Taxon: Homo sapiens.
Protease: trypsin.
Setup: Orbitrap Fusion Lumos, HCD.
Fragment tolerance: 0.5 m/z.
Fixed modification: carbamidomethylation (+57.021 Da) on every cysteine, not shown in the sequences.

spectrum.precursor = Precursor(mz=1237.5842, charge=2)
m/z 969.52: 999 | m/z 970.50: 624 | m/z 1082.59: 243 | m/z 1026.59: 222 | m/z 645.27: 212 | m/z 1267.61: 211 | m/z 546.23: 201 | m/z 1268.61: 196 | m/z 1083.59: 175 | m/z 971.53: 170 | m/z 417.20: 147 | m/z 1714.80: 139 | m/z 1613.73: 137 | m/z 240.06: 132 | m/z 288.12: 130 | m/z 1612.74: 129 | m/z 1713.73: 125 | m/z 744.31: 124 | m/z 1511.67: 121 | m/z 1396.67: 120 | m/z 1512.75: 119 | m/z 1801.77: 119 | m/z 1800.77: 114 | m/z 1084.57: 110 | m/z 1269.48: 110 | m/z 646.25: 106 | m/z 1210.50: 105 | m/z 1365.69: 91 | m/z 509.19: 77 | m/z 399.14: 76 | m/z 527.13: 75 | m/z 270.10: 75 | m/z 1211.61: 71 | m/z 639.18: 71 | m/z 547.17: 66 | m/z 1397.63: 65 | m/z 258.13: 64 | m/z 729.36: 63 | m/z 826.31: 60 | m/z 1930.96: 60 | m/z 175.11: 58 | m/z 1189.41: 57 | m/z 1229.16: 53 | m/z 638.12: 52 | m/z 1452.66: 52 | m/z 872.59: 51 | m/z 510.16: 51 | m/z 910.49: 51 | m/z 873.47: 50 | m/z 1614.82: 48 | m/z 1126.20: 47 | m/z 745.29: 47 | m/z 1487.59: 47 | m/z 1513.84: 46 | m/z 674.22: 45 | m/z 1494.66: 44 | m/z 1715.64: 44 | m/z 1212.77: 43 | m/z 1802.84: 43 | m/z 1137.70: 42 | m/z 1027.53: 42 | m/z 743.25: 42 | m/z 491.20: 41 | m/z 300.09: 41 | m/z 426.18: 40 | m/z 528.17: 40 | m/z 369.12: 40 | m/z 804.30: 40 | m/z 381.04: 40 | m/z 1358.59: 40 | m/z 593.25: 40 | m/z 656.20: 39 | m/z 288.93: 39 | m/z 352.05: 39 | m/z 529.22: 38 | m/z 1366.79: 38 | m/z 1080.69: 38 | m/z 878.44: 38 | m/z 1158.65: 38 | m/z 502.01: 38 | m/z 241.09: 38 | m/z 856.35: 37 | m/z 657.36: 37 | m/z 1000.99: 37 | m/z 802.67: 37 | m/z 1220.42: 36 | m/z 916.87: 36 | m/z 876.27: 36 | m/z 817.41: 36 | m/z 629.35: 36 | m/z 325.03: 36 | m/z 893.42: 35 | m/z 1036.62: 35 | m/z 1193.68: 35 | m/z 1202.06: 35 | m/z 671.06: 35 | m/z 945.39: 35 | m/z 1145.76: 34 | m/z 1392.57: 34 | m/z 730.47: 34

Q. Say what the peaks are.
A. 175.11 y(1); 240.06 b(2)-18; 258.13 b(2); 270.10 y(2)-18; 288.12 y(2); 369.12 b(3)-18; 399.14 y(3)-18; 417.20 y(3); 426.18 b(4)-18; 527.13 b(5)-18; 546.23 y(4); 547.17 y(4) isotope; 645.27 y(5); 646.25 y(5) isotope; 656.20 b(6)-18; 674.22 b(6); 743.25 b(7)-18; 744.31 y(6); 745.29 y(6) isotope; 945.39 b(9)-18; 969.52 y(8); 970.50 y(8) isotope; 1082.59 y(9); 1083.59 y(9) isotope; 1189.41 b(11)-18; 1210.50 y(10); 1211.61 y(10) isotope; 1267.61 y(11); 1268.61 y(11) isotope; 1392.57 b(13); 1396.67 y(12); 1397.63 y(12) isotope; 1487.59 b(14)-18; 1494.66 y(13)-17; 1511.67 y(13); 1512.75 y(13) isotope; 1612.74 y(14); 1613.73 y(14) isotope; 1713.73 y(15); 1714.80 y(15) isotope; 1800.77 y(16); 1801.77 y(16) isotope

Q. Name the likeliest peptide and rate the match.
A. EQEGTESTTDEGQLPQVVEELR [99%]

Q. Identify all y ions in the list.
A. y1, y2, y3, y4, y5, y6, y8, y9, y10, y11, y12, y13, y14, y15 and y16.